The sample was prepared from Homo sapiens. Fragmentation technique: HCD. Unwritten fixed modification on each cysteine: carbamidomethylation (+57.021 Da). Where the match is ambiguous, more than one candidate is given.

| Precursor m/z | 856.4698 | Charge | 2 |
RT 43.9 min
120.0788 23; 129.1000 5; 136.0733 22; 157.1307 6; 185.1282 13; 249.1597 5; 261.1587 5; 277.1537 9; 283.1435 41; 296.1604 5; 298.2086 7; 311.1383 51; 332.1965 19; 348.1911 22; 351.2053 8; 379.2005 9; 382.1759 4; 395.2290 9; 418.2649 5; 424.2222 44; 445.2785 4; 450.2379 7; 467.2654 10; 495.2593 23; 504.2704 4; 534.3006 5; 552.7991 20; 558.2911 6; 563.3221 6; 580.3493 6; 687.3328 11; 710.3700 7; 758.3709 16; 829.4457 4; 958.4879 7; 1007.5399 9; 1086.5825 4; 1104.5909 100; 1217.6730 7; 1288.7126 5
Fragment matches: 418.2649 (y4), 710.3700 (y6), 1007.5399 (y9), 504.2704 (y9^2+), 1104.5909 (y10), 552.7991 (y10^2+), 1217.6730 (y11), 1288.7126 (y12), 311.1383 (b2), 424.2222 (b3), 495.2593 (b4), 1086.5825 (y10-H2O), 283.1435 (a2), 467.2654 (a4), 185.1282 (int. LA), 249.1597 (int. YL-CO), 277.1537 (int. YL), 296.1604 (int. PPT), 348.1911 (int. YLA), 395.2290 (int. PPTV), 558.2911 (int. PPTVY), 687.3328 (int. PPTVYE), 120.0788 (F immonium), 136.0733 (Y immonium)
Top candidate: FYLALPPTVYEAVTK
Confidence in the match: confident
Molecular formula: C84H126N16O22; Calculated mass: 1710.9233 Da; Bonds covered: 7 of 14; Source protein: Glucose-6-phosphate 1-dehydrogenase (G6PD, P11413); Position in protein: 138-152; Species: Homo sapiens; Measured neutral mass: 1710.925 Da; Residues whose order the peaks leave open: F1-Y2, P7-V9, Y10-E11, A12-K15